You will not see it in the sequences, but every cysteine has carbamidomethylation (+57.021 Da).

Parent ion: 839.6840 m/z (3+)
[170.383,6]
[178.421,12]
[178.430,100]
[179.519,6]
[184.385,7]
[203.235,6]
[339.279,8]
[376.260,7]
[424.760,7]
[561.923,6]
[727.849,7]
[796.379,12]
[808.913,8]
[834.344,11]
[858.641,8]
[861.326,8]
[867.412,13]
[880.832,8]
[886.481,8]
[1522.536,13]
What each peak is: y7+ = 796.379 | y8+ +A = 867.412 | b12+ = 1522.536 | b14++ +KA = 861.326
What it could be:
1. (-17.03)-QDSCRSQLCECDKAAATCFAR, probability 0.60

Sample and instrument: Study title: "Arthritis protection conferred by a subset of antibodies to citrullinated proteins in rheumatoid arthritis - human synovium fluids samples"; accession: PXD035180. This one is from Homo sapiens. The sample: material: synovial fluid, immunoprecipitated; clinical group: rheumatoid arthritis. Digestion enzyme: trypsin. Instrument used: Orbitrap Fusion Lumos. Fragmentation used: HCD.